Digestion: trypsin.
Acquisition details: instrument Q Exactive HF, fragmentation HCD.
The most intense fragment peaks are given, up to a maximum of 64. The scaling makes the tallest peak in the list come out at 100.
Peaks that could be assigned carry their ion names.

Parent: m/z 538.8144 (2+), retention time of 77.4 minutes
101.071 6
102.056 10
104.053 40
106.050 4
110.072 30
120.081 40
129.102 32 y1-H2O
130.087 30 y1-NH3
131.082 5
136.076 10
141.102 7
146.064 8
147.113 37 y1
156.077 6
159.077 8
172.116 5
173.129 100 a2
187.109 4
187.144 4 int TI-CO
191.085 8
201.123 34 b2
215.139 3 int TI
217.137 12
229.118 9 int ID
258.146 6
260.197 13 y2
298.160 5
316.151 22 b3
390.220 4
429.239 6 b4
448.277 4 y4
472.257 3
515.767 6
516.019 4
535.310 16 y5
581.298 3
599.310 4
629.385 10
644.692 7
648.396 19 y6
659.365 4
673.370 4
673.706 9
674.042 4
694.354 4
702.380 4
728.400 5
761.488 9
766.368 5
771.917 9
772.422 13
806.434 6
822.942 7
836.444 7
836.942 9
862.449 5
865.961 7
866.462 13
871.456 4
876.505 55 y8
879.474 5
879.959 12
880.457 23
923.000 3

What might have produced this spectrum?
SIDILSSTIK
Reliability: very strong

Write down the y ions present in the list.
y1, y2, y4, y5, y6 and y8.